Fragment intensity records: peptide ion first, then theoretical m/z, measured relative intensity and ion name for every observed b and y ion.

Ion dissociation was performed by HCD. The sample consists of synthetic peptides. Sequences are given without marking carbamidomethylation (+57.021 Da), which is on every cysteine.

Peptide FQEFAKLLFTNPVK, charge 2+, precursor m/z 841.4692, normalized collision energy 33
147.113 32 y1
246.181 8 y2
276.134 100 b2
343.234 79 y3
405.177 69 b3
457.277 22 y4
530.332 5 y9 2+
552.245 13 b4
558.325 22 y5
565.850 3 y10 2+
613.334 2 b10 2+
623.282 12 b5
639.384 7 y11 2+
670.356 4 b11 2+
703.906 13 y12 2+
705.393 33 y6
718.882 2 b12 2+
751.377 7 b6
767.935 8 y13 2+
818.477 39 y7
864.461 21 b7
931.561 46 y8
977.545 15 b8
1059.656 34 y9
1124.614 8 b9
1130.693 33 y10
1225.662 6 b10
1277.762 25 y11
1339.704 15 b11
1406.804 29 y12

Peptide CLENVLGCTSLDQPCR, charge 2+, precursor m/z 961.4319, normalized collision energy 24
274.122 8 b2
403.165 12 b3
432.202 52 y3
517.208 13 b4
560.261 22 y4
616.276 45 b5
675.288 18 y5
729.360 18 b6
786.381 8 b7
875.404 13 y7
976.452 10 y8
1136.482 16 y9
1193.504 100 y10
1306.588 82 y11
1405.656 11 y12
1490.661 13 b13
1519.699 11 y13
1648.742 8 y14

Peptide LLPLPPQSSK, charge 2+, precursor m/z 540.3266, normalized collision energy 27
227.175 12 b2
322.174 32 y6 2+
324.228 4 b3
427.243 92 y8 2+
483.785 2 y9 2+
546.288 3 y5
643.341 100 y6
756.425 4 y7
853.478 45 y8

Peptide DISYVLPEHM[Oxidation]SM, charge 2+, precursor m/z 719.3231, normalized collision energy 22
229.118 13 b2
316.150 10 b3
479.214 12 b4
480.220 3 y8 2+
521.185 4 y4
561.752 3 y9 2+
578.282 36 b5
605.268 9 y10 2+
644.798 1 b11 2+
650.227 2 y5
691.366 20 b6
747.280 100 y6
860.364 54 y7
959.432 29 y8
1122.496 10 y9
1209.528 18 y10

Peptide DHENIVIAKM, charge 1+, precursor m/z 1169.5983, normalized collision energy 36
150.058 3 y1
253.093 36 b2
278.153 4 y2
349.190 3 y3
382.136 36 b3
462.274 1 y4
496.179 84 b4
561.343 4 y5
609.263 100 b5
674.427 2 y6
708.331 67 b6
788.470 2 y7
821.415 20 b7
892.452 9 b8
1020.547 2 b9
1054.571 3 y9

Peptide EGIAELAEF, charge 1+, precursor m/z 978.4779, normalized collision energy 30
166.086 11 y1
187.071 24 b2
295.129 17 y2
300.155 66 b3
371.193 77 b4
500.235 100 b5
613.319 35 b6
684.356 21 b7